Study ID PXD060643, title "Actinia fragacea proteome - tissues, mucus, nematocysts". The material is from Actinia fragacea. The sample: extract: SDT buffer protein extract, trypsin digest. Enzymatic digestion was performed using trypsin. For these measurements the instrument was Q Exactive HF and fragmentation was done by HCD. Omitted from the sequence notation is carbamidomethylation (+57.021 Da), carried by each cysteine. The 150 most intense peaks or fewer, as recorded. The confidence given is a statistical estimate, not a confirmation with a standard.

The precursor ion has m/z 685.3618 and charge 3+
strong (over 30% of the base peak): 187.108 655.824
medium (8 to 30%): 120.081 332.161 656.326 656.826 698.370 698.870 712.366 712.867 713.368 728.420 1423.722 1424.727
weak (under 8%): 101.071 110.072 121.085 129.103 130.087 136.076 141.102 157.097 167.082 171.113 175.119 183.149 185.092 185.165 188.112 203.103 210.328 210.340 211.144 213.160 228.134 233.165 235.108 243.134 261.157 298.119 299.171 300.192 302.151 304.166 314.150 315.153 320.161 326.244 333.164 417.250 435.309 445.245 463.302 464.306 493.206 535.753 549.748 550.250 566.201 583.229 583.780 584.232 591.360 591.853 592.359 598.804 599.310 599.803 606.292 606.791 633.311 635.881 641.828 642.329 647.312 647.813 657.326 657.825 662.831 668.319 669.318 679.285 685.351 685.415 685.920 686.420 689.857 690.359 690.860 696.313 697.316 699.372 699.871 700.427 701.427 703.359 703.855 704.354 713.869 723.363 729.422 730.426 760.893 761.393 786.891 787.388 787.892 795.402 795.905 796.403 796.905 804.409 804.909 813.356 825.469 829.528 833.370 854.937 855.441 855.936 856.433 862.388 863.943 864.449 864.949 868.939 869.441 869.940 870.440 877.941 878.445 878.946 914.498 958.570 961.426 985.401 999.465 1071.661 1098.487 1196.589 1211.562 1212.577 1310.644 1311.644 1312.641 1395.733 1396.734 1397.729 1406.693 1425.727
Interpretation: VILHQHPPCNNIPSFLPA
How sure: 99%
Close rivals: none in contention
Modified residues: only the fixed ones
Chemical formula: C94H144N26O24S
Theoretical neutral mass: 2053.0568 Da
Error: +3.3 ppm
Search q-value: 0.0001
Residues the ladder does not order: V1-I2, P8-N10, P17-A18
Identified fragments:
m/z 187.108: y2+
m/z 300.192: y3+
m/z 213.160: b2+
m/z 326.244: b3+
m/z 463.302: b4+
m/z 591.360: b5+
m/z 728.420: b6+
m/z 825.469: b7+
m/z 1196.589: b10+
m/z 598.804: b10++
m/z 1310.644: b11+
m/z 655.824: b11++
m/z 1423.722: b12+
m/z 712.366: b12++
m/z 760.893: b13++
m/z 804.409: b14++
m/z 877.941: b15++
m/z 787.388: y14-H2O++
m/z 647.312: b11-NH3++
m/z 1406.693: b12-NH3+
m/z 703.359: b12-H2O++
m/z 703.855: b12-NH3++
m/z 795.402: b14-H2O++
m/z 868.939: b15-H2O++
m/z 185.165: a2+
m/z 435.309: a4+
m/z 700.427: a6+
m/z 1395.733: a12+
m/z 157.097: internal-PS-CO
m/z 167.082: internal-PS-H2O
m/z 183.149: internal-IP-CO
m/z 185.092: internal-PS
m/z 211.144: internal-IP
m/z 228.134: internal-NI
m/z 235.108: internal-SF
m/z 314.150: internal-PSF-H2O
m/z 332.161: internal-PSF
m/z 445.245: internal-IPSF
m/z 583.229: internal-PPCNN
m/z 696.313: internal-PPCNNI
m/z 101.071: imm Q
m/z 110.072: imm H
m/z 120.081: imm F
m/z 121.085: imm F M+1
m/z 188.112: y2+ M+1
m/z 315.153: internal-PSF-H2O M+1
m/z 333.164: internal-PSF M+1
m/z 464.306: b4+ M+1
m/z 584.232: internal-PPCNN M+1
m/z 592.359: b5+ M+1
m/z 599.310: b10++ M+1
m/z 647.813: b11-NH3++ M+1
m/z 656.326: b11++ M+1
m/z 656.826: b11++ M+2
m/z 657.326: b11++ M+3
m/z 697.316: internal-PPCNNI M+1
m/z 701.427: a6+ M+1
m/z 704.354: b12-NH3++ M+1
m/z 712.867: b12++ M+1
m/z 713.368: b12++ M+2
m/z 713.869: b12++ M+3
m/z 729.422: b6+ M+1
m/z 730.426: b6+ M+2
m/z 787.892: y14-H2O++ M+1
m/z 795.905: b14-H2O++ M+1
m/z 796.403: b14-H2O++ M+2
m/z 796.905: b14-H2O++ M+3
m/z 804.909: b14++ M+1
m/z 869.441: b15-H2O++ M+1
m/z 869.940: b15-H2O++ M+2
m/z 870.440: b15-H2O++ M+3
m/z 878.445: b15++ M+1
m/z 878.946: b15++ M+2
m/z 1311.644: b11+ M+1
m/z 1312.641: b11+ M+2
m/z 1396.734: a12+ M+1
m/z 1397.729: a12+ M+2
m/z 1424.727: b12+ M+1
m/z 1425.727: b12+ M+2